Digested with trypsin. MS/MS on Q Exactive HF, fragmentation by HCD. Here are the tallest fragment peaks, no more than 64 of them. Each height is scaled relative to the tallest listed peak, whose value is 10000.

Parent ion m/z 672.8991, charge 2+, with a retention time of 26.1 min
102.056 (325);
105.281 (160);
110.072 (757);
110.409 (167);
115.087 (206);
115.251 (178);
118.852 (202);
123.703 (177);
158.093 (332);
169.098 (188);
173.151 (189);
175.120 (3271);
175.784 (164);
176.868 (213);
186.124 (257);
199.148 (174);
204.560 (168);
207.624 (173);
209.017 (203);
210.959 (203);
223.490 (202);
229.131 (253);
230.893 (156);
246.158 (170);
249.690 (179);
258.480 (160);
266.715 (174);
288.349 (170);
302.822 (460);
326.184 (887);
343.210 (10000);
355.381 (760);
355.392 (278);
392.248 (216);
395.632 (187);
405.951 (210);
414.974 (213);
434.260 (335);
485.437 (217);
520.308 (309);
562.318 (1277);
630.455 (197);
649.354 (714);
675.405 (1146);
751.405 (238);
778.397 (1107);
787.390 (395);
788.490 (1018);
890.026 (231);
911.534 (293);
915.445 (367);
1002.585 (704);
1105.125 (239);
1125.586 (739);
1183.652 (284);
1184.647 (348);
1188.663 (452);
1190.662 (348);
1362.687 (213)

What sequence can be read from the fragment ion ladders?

Neutral precursor mass: 1343.784 Da, from m/z 672.8991 at charge 2+.

y series, C-terminal residue first, counted from water plus a proton (19.018):
y1 175.120: +156.102 = R
y2 246.158: +71.038 = A
y3 343.210: +97.052 = P
y? 911.534: +568.324 = a gap that this step does not resolve
Whole peptide (MH+) minus the last y ion: 433.26 = E with the terminal +304.21

For the b series, read from the N-terminus and start from a proton (1.007):
b1 434.260: +433.253 = E with the terminal +304.21
b? 562.318: +128.058 = perhaps Q, or A + G (order unknown)
b? 675.405: +113.087 = L/I
b? 788.490: +113.085 = L/I
b? 1002.585: +214.095 = perhaps D + V (order unknown)
Taking water and the last b ion from MH+ leaves 324.20 = a gap that this step does not resolve

Result: [+304.2071]-E{128.058}LL{214.095}PAR, incomplete where a mass is shown. L is written for L/I.

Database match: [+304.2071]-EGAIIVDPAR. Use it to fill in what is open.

- GA: calculated 128.059, observed 128.058
- VD: calculated 214.095, observed 214.095
Calculated mass 1343.773 Da; observed 1343.784 Da.

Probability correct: 0.99
What each peak is: 102.06 = immonium E, 158.09 = y1-17, 169.10 = internal PA, 175.12 = y1, 229.13 = y2-17, 246.16 = y2, 326.18 = y3-17, 343.21 = y3, 434.26 = b1, 562.32 = b3, 675.41 = b4, 788.49 = b5, 911.53 = y9, 1002.59 = b7